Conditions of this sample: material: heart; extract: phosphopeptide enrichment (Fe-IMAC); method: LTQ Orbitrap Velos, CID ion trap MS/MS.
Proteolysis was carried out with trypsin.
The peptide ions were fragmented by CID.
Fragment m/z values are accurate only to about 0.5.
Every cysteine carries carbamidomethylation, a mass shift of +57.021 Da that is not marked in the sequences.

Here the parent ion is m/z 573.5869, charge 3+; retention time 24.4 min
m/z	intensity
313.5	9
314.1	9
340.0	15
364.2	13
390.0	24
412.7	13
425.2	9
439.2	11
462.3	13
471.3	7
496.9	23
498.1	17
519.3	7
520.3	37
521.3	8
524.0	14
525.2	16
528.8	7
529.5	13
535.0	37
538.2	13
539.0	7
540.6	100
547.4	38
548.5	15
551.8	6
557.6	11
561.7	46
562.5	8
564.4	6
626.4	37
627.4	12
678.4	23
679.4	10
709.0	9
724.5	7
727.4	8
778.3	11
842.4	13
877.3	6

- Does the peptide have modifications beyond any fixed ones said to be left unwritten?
  Yes, this peptide has phosphorylation on S5.

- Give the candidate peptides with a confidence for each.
  GGQRS(ph)PDVDTPEQPR (prob. 99%)

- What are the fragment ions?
  540.6 → parent-H3PO4(3+)
547.4 → b_10(2+)
626.4 → y_5
390.0 → b_7(2+) or b_8-H3PO4(2+)
496.9 → b_9(2+)
364.2 → y_6(2+)
538.2 → a_5 or b_10-H2O(2+)
842.4 → y_7
627.4 → y_5 isotope
439.2 → b_8(2+)
778.3 → b_7
727.4 → y_6
471.3 → y_8(2+)
528.8 → y_9(2+)
877.3 → b_8

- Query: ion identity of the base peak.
  m/z 540.6 is parent-H3PO4(3+): the whole peptide after loss of phosphoric acid.

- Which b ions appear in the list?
  b7, b8, b9 and b10.